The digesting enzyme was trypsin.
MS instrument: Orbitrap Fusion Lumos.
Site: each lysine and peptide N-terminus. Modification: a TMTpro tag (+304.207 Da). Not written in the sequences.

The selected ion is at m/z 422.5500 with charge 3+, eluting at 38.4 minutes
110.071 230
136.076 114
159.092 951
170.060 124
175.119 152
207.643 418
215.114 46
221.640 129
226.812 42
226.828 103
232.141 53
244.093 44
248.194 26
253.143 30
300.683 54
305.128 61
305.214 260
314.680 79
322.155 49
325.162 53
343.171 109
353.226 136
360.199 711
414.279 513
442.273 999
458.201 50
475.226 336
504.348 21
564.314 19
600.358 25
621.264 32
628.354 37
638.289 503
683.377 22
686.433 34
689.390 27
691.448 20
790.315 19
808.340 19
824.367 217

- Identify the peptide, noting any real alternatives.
  #1 HWYDQGR, high, 99%

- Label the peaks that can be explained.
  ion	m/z
imm H	110.071
imm Y	136.076
imm W	159.092
y1	175.119
y2-17	215.114
b1^2+	221.640
y2	232.141
int DQ	244.093
whole tag	305.214
b2^2+	314.680
y3-17	343.171
y3	360.199
a1	414.279
b1	442.273
y4-17	458.201
y4	475.226
a2	600.358
y5-17	621.264
b2	628.354
y5	638.289
y6	824.367

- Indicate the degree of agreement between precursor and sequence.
  m/z calculated: 422.5497. Resulting error: +0.6 ppm.

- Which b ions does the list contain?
  b1 and b2.

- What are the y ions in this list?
  y1, y2, y3, y4, y5 and y6.